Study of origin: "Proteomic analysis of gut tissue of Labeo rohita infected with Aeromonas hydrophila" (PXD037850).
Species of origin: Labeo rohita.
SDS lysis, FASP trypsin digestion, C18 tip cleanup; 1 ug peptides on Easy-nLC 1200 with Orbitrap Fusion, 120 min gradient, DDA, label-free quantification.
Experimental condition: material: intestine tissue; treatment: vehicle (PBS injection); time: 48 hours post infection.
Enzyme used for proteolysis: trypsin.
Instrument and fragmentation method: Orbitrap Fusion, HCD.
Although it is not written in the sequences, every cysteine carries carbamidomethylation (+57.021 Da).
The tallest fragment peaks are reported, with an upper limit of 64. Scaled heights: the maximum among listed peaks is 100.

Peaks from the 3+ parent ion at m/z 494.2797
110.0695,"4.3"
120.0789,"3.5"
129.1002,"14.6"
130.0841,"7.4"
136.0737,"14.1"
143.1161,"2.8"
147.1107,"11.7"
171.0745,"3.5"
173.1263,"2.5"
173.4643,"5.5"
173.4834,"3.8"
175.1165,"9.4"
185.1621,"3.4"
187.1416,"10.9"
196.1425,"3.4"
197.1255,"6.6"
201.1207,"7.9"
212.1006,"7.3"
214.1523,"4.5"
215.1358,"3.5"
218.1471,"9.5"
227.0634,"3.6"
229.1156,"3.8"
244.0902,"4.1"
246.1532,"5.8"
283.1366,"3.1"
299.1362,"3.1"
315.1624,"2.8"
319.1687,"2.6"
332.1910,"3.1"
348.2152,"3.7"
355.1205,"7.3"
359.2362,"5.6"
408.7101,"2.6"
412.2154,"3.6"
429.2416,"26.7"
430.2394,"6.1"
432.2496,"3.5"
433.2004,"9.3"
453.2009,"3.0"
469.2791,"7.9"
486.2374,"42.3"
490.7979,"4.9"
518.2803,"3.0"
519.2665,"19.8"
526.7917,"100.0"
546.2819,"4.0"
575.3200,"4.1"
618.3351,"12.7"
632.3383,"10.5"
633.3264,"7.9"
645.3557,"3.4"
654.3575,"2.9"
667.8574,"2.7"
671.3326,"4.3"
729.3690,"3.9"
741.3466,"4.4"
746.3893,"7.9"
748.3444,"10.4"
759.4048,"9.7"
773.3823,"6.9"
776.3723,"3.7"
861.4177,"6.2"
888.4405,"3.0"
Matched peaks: 129.10 -> y1-18, 130.08 -> y1-17, 147.11 -> y1, 201.12 -> y2-17, 218.15 -> y2, 283.14 -> PNA internal, 315.16 -> y3-17, 332.19 -> y3, 348.22 -> b6^2+, 412.22 -> y4-17, 429.24 -> y4, 469.28 -> b8^2+, 518.28 -> b9-17^2+, 526.79 -> b9^2+, 575.32 -> b10^2+, 632.34 -> b11^2+, 667.86 -> b12^2+
Putative peptide: RRPAITLEDPNAK
Conf.: 0.99
Formula: C63H109N21O20 | Calculated mass: 1479.8158 Da | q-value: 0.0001 | From protein: NADH-cytochrome b5 reductase (ROHU_025578, A0A498MRR5) | Protein positions: 31-43 | Organism: Labeo rohita | Observed mass: 1479.817 Da | Order not fixed by the main ion series: R1-T6, L7-E8